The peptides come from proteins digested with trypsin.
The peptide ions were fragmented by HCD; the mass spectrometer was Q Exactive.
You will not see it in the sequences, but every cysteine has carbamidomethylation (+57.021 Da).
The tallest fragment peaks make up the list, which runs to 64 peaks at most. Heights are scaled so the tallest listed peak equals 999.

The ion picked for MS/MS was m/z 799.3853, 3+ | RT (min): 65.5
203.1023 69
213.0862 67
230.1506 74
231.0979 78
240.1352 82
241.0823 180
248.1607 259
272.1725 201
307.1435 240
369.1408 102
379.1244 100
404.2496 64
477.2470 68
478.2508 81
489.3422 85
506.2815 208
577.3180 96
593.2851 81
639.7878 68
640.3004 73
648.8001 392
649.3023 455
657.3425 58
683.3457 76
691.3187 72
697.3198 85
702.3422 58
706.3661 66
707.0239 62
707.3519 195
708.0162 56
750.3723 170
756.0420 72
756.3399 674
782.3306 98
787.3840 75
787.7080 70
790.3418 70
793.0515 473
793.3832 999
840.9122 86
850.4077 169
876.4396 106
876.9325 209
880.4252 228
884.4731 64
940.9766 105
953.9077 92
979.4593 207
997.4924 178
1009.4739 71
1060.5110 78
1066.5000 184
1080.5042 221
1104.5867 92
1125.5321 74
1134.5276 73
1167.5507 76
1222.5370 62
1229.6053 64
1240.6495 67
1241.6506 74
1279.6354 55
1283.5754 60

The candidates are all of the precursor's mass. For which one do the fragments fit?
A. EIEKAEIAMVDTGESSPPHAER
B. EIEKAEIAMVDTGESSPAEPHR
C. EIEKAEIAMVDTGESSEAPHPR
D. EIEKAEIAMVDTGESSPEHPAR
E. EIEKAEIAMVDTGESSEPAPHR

C - EIEKAEIAMVDTGESSEAPHPR. Matched b and y ions stand at 9 for A, 9 for B, 12 for C, 9 for D and 10 for E.

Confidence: 99%
Labelled peaks:
272.1725 y2
506.2815 y4
577.3180 y5
706.3661 y6
793.3832 y7
880.4252 y8
1009.4739 y9
1066.5000 y10
1167.5507 y11
691.3187 y13++
884.4731 b8
1229.6053 b11
1125.5321 y21-NH3++
997.4924 b9-H2O